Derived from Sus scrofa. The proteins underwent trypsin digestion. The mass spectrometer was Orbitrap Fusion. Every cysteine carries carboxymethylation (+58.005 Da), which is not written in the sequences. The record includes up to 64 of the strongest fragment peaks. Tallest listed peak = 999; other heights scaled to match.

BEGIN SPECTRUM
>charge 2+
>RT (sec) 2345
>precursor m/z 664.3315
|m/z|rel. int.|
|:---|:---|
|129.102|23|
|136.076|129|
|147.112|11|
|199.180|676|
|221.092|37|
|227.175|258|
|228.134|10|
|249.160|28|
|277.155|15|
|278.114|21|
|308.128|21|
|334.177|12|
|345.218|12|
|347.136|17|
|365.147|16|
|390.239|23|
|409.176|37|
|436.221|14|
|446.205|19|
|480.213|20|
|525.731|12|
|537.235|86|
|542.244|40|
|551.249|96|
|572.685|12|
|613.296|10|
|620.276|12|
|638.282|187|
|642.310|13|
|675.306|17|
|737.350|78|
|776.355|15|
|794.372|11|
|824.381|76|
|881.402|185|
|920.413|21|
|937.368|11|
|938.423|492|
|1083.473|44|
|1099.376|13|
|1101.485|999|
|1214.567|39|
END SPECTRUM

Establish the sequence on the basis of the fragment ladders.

Since the precursor at m/z 664.3315 has charge 2+, its neutral mass is 1326.648 Da.

y ions in order from the C-terminus, measured from water plus a proton (19.018):
y1 147.112: +128.094 = K
y2 308.128: +161.016 = C(+58.01)
y3 409.176: +101.048 = T
y4 480.213: +71.037 = A
y5 537.235: +57.022 = G
y6 638.282: +101.047 = T
y7 737.350: +99.068 = V
y8 824.381: +87.031 = S
y9 881.402: +57.021 = G
y10 938.423: +57.021 = G
y11 1101.485: +163.062 = Y
y12 1214.567: +113.082 = L/I
Mass difference, last y ion to MH+: 113.09 = L/I

Here is the b series, read from the N-terminus and starting from a proton (1.007):
b2 227.175: +226.168 = maybe L/I + L/I
b3 390.239: +163.064 = Y

Spectrum assigned to IIYGGSVTGATCK (calc. 1326.649 Da). Caveat: nothing in these steps tells L from I.

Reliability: 99%
Fragment assignments: y1-H2O at 129.102, immonium Y at 136.076, y1 at 147.112, a2 at 199.180, int(YG) at 221.092, b2 at 227.175, int(IY-CO) at 249.160, int(IY) at 277.155, int(YGG) at 278.114, y2 at 308.128, int(IYG) at 334.177, int(YGGS) at 365.147, b3 at 390.239, y3 at 409.176, y4 at 480.213, y5 at 537.235, y11-H2O++ at 542.244, y11++ at 551.249, y6-H2O at 620.276, y6 at 638.282, y7 at 737.350, y8 at 824.381, y9 at 881.402, y10-H2O at 920.413, y10 at 938.423, y11-H2O at 1083.473, y11 at 1101.485, y12 at 1214.567